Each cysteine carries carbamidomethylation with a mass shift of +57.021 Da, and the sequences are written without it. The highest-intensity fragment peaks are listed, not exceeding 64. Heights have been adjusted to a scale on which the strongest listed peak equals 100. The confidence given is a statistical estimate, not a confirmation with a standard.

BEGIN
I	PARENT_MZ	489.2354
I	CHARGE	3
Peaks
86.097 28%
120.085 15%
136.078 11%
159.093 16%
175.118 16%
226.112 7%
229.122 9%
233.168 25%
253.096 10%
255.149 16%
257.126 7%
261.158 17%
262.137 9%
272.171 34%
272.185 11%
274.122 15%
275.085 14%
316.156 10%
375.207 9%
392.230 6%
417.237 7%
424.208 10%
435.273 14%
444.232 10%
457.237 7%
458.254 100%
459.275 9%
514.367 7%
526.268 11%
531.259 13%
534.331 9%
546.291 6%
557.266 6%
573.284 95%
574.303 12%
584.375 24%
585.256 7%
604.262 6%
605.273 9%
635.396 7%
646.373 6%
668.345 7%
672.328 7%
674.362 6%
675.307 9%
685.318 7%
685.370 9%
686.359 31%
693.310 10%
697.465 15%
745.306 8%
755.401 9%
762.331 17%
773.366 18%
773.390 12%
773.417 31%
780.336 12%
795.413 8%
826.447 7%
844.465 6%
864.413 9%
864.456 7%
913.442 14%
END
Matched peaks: {"175.12": "y1 +R", "272.17": "y2 +P", "458.25": "y3 +W", "573.28": "y4 +D", "686.36": "y5 +L", "773.39": "y6 +S", "261.16": "b2 +LF", "375.21": "b3 +N", "693.31": "b6 +CSA", "780.34": "b7 +S", "255.15": "y2-NH3", "668.35": "y5-H2O", "913.44": "y8-H2O", "457.24": "y8-H2O++", "604.26": "b5-H2O", "762.33": "b7-H2O", "233.17": "a2", "86.10": "Imm-L/I", "159.09": "Imm-W"}
Top candidate: LFNCSASLDWPR (confidence 0.99)
PTMs: only the fixed ones
Bond coverage: 8 of 11

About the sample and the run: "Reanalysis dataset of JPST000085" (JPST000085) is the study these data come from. In terms of species, the sample is from Homo sapiens. Sample conditions: strain: 585A1 induced pluripotent stem cell line; material: cells. Digestion enzyme: trypsin. Instrument of acquisition: TripleTOF 5600.